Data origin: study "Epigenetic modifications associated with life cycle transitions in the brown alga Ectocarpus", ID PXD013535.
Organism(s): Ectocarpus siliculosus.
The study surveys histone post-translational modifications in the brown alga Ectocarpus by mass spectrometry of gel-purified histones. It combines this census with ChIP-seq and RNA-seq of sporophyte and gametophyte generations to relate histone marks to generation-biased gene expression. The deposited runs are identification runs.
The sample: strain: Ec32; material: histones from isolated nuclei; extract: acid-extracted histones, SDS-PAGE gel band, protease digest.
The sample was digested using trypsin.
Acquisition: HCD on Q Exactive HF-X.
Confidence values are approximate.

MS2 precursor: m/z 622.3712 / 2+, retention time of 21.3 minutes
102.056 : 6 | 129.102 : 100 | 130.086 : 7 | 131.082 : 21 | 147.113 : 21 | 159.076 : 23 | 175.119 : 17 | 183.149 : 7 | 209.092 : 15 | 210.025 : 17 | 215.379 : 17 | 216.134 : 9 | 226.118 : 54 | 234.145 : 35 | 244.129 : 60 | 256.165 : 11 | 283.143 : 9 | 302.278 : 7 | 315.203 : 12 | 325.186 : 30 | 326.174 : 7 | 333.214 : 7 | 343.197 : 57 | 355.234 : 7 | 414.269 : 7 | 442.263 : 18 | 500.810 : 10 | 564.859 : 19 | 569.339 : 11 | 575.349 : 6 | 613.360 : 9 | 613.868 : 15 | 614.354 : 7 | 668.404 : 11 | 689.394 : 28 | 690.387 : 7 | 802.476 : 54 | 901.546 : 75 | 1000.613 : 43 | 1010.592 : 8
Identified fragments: y1 +K at 147.113 | y2 +S at 234.145 | y3 +V at 333.214 | y5 +NK at 575.349 | y6 +N at 689.394 | y7 +L at 802.476 | y8 +V at 901.546 | y9 +V at 1000.613 | y9^2 at 500.810 | y10^2 +K at 564.859 | b2 +DK at 244.129 | b3 +V at 343.197 | b4 +V at 442.263 | b9 at 1010.592 | y1-18 at 129.102 | y1-17 at 130.086 | b2-18 at 226.118 | b3-18 at 325.186 | b3-17 at 326.174 | a2 at 216.134 | a3 at 315.203 | a4 at 414.269 | prec-18^2 at 613.360
Candidates, best first: {"DKVVLNNKVSK": "very strong"}
Mods: none; Chemical formula: C54H98N16O17; Error: -1.4 ppm; Explained intensity: 76%; Bond coverage: 9 of 10; Taxon: Ectocarpus siliculosus; Observed mass: 1242.728 Da; Stretches of unproven order: N7-K8